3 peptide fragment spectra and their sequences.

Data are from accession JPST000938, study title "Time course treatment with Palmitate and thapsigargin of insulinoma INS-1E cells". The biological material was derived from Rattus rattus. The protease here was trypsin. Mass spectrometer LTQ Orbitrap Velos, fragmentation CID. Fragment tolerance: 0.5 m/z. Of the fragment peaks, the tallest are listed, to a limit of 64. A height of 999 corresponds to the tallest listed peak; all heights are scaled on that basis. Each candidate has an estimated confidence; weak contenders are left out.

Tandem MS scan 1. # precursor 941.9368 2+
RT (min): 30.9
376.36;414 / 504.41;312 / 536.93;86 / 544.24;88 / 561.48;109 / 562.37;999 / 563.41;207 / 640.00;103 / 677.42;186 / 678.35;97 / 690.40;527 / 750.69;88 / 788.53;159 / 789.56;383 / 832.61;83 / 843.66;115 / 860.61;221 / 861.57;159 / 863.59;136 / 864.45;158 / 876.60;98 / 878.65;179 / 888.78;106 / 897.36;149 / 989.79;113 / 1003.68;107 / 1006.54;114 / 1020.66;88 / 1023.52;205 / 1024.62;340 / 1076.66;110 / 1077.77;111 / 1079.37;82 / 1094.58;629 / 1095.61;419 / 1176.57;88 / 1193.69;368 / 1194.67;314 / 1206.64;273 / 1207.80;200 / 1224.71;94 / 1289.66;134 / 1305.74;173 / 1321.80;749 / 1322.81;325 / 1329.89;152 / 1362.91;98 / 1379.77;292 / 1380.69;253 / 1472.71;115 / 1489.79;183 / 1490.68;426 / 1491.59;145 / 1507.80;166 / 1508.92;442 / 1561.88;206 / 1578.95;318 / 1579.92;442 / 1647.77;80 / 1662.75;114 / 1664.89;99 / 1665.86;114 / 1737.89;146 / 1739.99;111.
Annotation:
562.37 → y4
677.42 → y5
863.59 → y7
1023.52 → y8
1094.58 → y9
1193.69 → y10
1379.77 → y12
1507.80 → y13
376.36 → b1
504.41 → b2
561.48 → b3
789.56 → b5
860.61 → b6
1020.66 → b7
1077.77 → b8
1206.64 → b9
1321.80 → b10
788.53 → y6-H2O
1006.54 → y8-NH3
1176.57 → y10-NH3
1489.79 → y13-H2O
1490.68 → y13-NH3
843.66 → b6-NH3
1003.68 → b7-NH3
832.61 → a6
690.40 → b4 or y12++
563.41 → y4 13C
678.35 → y5 13C
1095.61 → y9 13C
1194.67 → y10 13C
1207.80 → b9 13C
1322.81 → b10 13C
1380.69 → y12 13C
1491.59 → y13-NH3 13C
Top candidate: (+304.21)-AQGEVAC(+57.02)GEDC(+57.02)LNR (firm, 99%)

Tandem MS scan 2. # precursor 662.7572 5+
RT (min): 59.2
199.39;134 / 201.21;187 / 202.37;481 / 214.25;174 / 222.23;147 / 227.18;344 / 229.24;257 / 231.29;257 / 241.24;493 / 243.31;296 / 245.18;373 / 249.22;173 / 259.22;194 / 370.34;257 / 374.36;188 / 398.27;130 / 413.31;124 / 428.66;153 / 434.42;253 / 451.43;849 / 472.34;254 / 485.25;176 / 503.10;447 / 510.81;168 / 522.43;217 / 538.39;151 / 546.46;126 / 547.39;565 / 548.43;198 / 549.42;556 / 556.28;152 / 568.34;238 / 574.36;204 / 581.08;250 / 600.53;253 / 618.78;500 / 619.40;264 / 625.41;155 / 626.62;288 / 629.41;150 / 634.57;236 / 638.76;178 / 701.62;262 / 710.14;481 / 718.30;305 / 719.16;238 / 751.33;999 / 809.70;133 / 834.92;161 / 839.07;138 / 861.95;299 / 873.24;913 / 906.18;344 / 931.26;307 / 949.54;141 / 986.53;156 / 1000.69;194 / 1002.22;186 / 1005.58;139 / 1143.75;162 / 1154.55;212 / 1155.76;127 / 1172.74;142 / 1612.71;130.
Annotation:
451.43 → y1
522.43 → y2
510.81 → y6++
568.34 → y7++
618.78 → y8++
434.42 → b1
547.39 → b2
1005.58 → b6
751.33 → b10++
873.24 → b12++
1002.22 → b14++
839.07 → y12-H2O++
548.43 → b2 13C
Top candidate: (+304.21)-EILEESLRLLDEEEATDNDLRAK(+304.21) (firm, 99%)

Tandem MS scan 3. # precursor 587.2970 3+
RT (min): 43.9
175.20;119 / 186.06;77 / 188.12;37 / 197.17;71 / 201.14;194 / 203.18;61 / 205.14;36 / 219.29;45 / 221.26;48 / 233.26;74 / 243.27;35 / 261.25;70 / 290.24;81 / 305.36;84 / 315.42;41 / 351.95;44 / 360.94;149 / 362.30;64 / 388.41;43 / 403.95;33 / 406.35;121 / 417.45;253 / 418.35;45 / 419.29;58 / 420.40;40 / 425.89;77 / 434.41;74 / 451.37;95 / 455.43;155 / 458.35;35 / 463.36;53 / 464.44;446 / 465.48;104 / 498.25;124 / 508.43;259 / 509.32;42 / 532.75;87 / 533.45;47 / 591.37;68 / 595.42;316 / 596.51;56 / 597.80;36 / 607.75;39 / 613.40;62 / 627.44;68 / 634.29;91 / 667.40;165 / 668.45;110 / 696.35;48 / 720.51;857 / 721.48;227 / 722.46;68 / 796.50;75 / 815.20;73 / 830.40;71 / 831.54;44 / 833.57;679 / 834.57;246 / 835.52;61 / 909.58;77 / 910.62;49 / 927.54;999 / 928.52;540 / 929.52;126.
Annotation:
175.20 → y1
290.24 → y2
419.29 → y3
667.40 → y5
830.40 → y6
927.54 → y7
464.44 → y7++
406.35 → b1
463.36 → b2
591.37 → b3
720.51 → b4
360.94 → b4++
833.57 → b5
417.45 → b5++
455.43 → y7-H2O++
721.48 → b4 13C
831.54 → y6 13C
834.57 → b5 13C
928.52 → y7 13C
Top candidate: (+304.21)-TGQEIPYTFEDR (firm, 99%)